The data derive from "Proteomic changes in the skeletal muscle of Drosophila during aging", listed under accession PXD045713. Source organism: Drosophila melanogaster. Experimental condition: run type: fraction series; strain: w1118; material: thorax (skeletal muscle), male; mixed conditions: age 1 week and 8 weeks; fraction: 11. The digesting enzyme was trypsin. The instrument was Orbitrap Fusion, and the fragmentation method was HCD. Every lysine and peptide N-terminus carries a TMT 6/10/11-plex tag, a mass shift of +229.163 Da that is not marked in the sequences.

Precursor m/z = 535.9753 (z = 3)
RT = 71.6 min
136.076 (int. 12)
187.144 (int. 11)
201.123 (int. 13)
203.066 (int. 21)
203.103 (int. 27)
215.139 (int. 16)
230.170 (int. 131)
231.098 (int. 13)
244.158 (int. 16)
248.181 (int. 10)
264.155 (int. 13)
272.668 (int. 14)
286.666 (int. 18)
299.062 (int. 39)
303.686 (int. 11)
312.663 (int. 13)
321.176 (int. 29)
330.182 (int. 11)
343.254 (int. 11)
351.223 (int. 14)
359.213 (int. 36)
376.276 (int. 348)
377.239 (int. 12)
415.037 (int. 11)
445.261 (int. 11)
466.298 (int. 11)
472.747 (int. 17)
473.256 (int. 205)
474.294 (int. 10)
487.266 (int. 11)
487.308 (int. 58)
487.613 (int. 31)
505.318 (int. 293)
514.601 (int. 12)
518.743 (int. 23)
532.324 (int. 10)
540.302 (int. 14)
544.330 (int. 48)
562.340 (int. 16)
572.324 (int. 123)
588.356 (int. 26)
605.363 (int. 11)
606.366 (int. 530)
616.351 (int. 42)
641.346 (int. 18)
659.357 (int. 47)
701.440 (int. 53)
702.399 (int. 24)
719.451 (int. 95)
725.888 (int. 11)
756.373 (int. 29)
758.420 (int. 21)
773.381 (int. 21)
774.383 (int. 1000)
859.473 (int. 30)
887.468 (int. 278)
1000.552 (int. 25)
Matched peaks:
int LT-CO	187.144
int SD	203.066
int TE-CO	203.103
int LT	215.139
intact tag	230.170
int TE	231.098
y2-H2O^2	244.158
y3^2	303.686
y4-H2O^2	351.223
b1	359.213
y1	376.276
a2	445.261
b2	473.256
y2-H2O	487.308
y2	505.318
a3	544.330
b3	572.324
y3-H2O	588.356
y3	606.366
b4-H2O	641.346
b4	659.357
y4-H2O	701.440
y4	719.451
b5-H2O	756.373
b5	774.383
a6	859.473
b6	887.468
b7	1000.552
Suggested sequence: ENVSDLLTEK
Certainty: confident, 99%
Runners-up: nothing close
Mods: only the fixed ones
Formula: C64[13C]8H122N14[15N]2O24
Calculated mass: 1604.9027 Da
Precursor mass error: +0.9 ppm
Cleavages seen: 9 of 9